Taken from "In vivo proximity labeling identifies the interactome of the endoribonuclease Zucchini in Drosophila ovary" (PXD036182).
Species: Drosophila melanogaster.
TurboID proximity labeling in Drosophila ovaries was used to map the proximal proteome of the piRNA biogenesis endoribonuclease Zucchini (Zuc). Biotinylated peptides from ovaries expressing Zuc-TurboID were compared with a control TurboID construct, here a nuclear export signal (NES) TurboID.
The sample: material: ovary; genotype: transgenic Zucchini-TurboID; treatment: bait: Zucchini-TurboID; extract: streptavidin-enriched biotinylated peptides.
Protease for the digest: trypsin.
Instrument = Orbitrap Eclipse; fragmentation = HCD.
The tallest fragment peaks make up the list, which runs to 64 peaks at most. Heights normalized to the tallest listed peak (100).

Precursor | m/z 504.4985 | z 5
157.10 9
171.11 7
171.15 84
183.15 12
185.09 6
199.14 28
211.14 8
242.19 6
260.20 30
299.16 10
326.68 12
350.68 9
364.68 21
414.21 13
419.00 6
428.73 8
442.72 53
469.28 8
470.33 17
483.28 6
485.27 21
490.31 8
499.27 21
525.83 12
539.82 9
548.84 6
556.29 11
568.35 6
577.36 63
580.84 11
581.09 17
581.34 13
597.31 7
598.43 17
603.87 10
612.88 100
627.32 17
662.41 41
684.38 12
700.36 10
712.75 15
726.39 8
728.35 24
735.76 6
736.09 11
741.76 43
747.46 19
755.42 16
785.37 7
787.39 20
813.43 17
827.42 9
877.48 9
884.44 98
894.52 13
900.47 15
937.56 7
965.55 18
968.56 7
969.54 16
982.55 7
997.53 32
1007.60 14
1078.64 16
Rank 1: VVPSANRAMVGIVAGGGRIDKPILK - good, 90%
Mods: none; Chemical formula: C111H196N34O30S; Explained intensity: 44%; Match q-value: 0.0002; Measured neutral mass: 2517.456 Da; Order not shown by the fragments: A5-V10, G11-I12, G16-D20, P22-I23, L24-K25
Identified fragments: int. VG at 157.10, int. GI at 171.11, a_2 at 171.15, int. PI-CO at 183.15, int. PS at 185.09, b_2 at 199.14, int. PI at 211.14, y_2-H2O at 242.19, y_2 at 260.20, y_4 at 470.33, y_10++ at 548.84, y_11-H2O++ at 568.35, y_11++ at 577.36, int. PSANRA at 597.31, y_5 at 598.43, y_12-H2O++ at 603.87, y_12++ at 612.88, y_13++ at 662.41, y_21+++ at 712.75, y_22+++ at 741.76, y_15++ at 747.46